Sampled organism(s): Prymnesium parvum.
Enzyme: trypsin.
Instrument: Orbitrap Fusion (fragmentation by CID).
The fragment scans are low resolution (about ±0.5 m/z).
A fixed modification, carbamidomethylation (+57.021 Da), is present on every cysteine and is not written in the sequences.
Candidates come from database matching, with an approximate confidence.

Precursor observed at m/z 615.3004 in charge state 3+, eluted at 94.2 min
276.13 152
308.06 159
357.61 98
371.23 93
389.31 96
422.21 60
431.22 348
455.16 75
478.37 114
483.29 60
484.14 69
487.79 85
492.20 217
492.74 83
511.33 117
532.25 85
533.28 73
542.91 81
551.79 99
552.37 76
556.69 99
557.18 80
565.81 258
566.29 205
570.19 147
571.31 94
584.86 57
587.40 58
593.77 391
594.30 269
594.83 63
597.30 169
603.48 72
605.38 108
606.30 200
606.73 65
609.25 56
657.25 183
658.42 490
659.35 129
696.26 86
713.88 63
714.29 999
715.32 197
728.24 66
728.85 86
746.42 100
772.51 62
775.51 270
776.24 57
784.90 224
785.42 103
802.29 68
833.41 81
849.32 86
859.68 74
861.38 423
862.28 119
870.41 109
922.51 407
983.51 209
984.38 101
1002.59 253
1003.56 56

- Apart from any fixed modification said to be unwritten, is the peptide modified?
  Yes, this peptide carries oxidation on M13 and oxidation on M15.

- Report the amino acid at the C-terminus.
  The residue is lysine (K).

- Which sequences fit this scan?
  FKLPTAPDLFGSM[Oxidation]EM[Oxidation]K, probability 0.99

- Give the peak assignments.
  276.13 b2, 357.61 y6++, 371.23 b3-H2O, 389.31 b3, 431.22 y7++, 483.29 b9-H2O++, 487.79 y8++, 492.20 b9++, 565.81 b10++, 570.19 y4, 584.86 y10-H2O++, 587.40 b5, 593.77 y10++, 609.25 precursor-H2O+++, 657.25 y5, 658.42 b6, 659.35 b6 iso1, 696.26 y6-H2O, 714.29 y6, 715.32 y6 iso1, 728.24 y13++, 784.90 y14++, 849.32 b15++ or y15++, 861.38 y7, 862.28 y7 iso1, 870.41 b8, 983.51 b9, 984.38 b9 iso1

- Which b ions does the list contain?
  b2, b3, b5, b6, b8, b9 and b10.